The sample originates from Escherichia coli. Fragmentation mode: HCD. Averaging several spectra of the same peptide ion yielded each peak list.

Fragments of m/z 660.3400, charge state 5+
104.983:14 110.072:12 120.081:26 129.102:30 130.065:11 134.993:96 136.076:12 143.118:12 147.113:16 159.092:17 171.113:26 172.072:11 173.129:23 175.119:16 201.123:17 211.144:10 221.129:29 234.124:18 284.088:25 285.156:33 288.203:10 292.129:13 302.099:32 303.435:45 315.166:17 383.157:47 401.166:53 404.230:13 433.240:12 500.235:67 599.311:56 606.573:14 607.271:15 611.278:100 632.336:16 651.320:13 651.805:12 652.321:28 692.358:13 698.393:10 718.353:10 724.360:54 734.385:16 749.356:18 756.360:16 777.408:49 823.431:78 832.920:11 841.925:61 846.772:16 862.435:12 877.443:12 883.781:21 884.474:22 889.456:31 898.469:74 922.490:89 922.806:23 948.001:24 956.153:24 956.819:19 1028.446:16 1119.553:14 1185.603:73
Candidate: LGNFTVEN[Deamidated]GKADGVVLESGGRLDVLEGHSAQK
How sure: 0.90
Elemental formula: C141H229N41O50; Monoisotopic mass: 3296.6637 Da; Share of listed intensity explained: 36%; Backbone bonds with an ion: 11 of 31
Explained peaks:
104.983 14 none
110.072 12 imm. H
120.081 26 imm. F
129.102 30 y1-H2O
130.065 11 none
134.993 96 none
136.076 12 none
143.118 12 a2
147.113 16 y1
159.092 17 none
171.113 26 b2
172.072 11 none
173.129 23 none
175.119 16 none
201.123 17 none
211.144 10 none
221.129 29 none
234.124 18 none
284.088 25 internal EN[Deamidated]G-H2O
285.156 33 b3
288.203 10 none
292.129 13 none
302.099 32 internal EN[Deamidated]G
303.435 45 none
315.166 17 internal KAD
383.157 47 none
401.166 53 internal VEN[Deamidated]G
404.230 13 none
433.240 12 y4
500.235 67 none
599.311 56 y17(3+)
606.573 14 none
607.271 15 none
611.278 100 none
632.336 16 b6
651.320 13 none
651.805 12 none
652.321 28 none
692.358 13 none
698.393 10 none
718.353 10 none
724.360 54 none
734.385 16 none
749.356 18 none
756.360 16 y7
777.408 49 y15(2+)
823.431 78 none
832.920 11 y16-H2O(2+)
841.925 61 y16(2+)
846.772 16 none
862.435 12 none
877.443 12 none
883.781 21 none
884.474 22 none
889.456 31 y26(3+)
898.469 74 y17(2+)
922.490 89 none
922.806 23 none
948.001 24 y18(2+)
956.153 24 y28(3+)
956.819 19 none
1028.446 16 none
1119.553 14 none
1185.603 73 none